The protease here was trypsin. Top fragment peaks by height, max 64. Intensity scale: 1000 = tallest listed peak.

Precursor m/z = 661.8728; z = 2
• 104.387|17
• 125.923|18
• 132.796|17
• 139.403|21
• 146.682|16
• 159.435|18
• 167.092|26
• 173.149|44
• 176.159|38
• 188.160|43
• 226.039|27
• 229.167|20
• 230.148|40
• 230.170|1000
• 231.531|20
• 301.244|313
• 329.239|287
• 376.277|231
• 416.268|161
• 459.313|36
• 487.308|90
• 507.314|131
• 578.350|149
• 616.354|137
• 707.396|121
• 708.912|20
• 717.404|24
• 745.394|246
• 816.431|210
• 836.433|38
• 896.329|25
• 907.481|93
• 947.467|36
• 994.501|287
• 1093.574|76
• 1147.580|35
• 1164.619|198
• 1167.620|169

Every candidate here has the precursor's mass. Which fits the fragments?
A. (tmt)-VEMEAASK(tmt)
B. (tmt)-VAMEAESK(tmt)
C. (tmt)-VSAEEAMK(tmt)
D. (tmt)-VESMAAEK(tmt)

C, i.e. (tmt)-VSAEEAMK(tmt). How many b and y ions does each candidate match? 4 for A, 4 for B, 14 for C and 4 for D.

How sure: very high
Fragment annotation: 230.17 (tag ion) | 301.24 (a1+) | 994.50 (y7+) | 329.24 (b1+) | 745.39 (b5+) | 376.28 (y1+) | 816.43 (b6+) | 416.27 (b2+) | 578.35 (y3+) | 616.35 (b4+) | 507.31 (y2+) | 707.40 (y4+) | 907.48 (y6+) | 487.31 (b3+) | 836.43 (y5+) | 459.31 (a3+) | 947.47 (b7+)